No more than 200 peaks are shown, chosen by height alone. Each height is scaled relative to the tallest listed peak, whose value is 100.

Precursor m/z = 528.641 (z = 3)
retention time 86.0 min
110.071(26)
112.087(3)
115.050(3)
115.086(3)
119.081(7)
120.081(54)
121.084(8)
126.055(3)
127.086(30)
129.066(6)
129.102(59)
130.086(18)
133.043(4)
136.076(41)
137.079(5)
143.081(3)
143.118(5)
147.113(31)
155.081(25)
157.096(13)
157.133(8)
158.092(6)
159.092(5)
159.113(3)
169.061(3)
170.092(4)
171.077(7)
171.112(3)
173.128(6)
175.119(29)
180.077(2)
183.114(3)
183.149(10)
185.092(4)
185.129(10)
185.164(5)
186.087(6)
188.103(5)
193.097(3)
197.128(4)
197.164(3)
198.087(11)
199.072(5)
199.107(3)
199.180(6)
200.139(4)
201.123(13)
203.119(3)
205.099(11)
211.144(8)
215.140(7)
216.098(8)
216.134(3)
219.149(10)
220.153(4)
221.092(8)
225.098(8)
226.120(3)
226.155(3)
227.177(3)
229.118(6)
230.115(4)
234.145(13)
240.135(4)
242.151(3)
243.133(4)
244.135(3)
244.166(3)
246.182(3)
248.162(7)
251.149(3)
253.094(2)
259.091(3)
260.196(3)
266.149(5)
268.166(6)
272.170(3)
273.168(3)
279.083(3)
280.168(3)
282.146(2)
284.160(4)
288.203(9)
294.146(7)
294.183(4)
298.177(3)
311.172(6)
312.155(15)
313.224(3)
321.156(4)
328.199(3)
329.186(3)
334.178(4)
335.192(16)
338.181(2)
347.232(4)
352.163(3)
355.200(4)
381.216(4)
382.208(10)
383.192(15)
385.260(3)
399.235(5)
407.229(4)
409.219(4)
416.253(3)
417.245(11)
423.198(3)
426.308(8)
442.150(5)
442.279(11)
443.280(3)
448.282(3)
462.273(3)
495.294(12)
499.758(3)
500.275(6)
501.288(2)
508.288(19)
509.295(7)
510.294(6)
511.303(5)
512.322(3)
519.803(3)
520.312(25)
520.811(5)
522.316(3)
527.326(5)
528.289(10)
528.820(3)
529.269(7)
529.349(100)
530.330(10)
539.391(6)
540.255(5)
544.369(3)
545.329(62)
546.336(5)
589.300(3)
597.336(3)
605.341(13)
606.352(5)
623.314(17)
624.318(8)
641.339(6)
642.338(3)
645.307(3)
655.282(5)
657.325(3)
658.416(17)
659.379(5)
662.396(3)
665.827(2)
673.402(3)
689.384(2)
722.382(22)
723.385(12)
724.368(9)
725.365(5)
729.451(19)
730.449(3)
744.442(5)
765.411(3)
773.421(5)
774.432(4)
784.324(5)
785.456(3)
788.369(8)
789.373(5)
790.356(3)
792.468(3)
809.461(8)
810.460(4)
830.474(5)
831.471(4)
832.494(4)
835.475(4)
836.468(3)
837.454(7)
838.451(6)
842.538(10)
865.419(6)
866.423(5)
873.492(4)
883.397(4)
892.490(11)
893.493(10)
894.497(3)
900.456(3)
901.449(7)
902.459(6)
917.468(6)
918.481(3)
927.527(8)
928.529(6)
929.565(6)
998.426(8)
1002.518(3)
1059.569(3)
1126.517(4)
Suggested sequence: KALLLQGSNEIELR
Reliability: good
Formula: C69H122N20O22
Intensity explained: 8%
Bond coverage: 11 of 13
Protein's organism: Mus musculus
Observed mass: 1582.901 Da
Order taken from the database: K1-A2, G7-S8
Fragment annotation: [(112.087, "R-NH3 immonium"), (158.092, "y1-NH3+"), (175.119, "y1+"), (183.114, "b2-NH3+"), (200.139, "b2+"), (288.203, "y2+"), (313.224, "b3+"), (399.235, "y3-H2O+"), (417.245, "y3+"), (426.308, "b4+"), (512.322, "y4-H2O+"), (530.330, "y4+"), (539.391, "b5+"), (659.379, "y5+"), (773.421, "y6+"), (917.468, "y8+")]
Probably mixed in: QSLALPLSTK, charge 2, m/z 529.32; its peaks: y1+ 147.113, b2+ 216.098, y2+ 248.162, y3+ 335.192, y5+ 545.329, y6+ 658.416, y7+ 729.451, y8+ 842.538, y9+ 929.565

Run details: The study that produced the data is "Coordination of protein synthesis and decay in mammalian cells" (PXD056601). Species sampled: Mus musculus. The digestion used trypsin. Instrument: Orbitrap Exploris 480 (fragmentation by HCD).